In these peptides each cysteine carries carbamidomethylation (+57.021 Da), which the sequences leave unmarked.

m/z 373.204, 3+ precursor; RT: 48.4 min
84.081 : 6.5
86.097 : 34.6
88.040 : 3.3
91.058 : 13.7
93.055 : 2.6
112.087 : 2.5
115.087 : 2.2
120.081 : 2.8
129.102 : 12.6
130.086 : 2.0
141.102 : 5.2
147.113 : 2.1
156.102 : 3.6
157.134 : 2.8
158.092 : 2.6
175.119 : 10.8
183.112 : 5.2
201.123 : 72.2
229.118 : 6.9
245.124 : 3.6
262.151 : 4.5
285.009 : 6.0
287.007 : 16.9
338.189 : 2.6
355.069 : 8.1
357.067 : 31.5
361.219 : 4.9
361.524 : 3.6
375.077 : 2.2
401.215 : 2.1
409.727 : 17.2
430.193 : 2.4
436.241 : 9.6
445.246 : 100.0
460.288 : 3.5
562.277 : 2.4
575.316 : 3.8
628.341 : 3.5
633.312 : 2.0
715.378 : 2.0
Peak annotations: imm. L/I at 86.097; a1 at 88.040; imm. R-NH3 at 112.087; y1-NH3 at 158.092; y1 at 175.119; a2 at 201.123; b2 at 229.118; y2-NH3 at 245.124; y2 at 262.151; y3 at 361.219; y7-NH3^2+ at 401.215; y7^2+ at 409.727; y8-H2O^2+ at 436.241; y8^2+ at 445.246; y4 at 460.288; y5 at 575.316
Candidates:
1. DLASRDVVSR, 99%
Modified residues: none | Cleavages seen: 7 of 9

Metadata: The study's record names Homo sapiens and Mus musculus. Protease for the digest: trypsin. For these measurements the instrument was Q Exactive.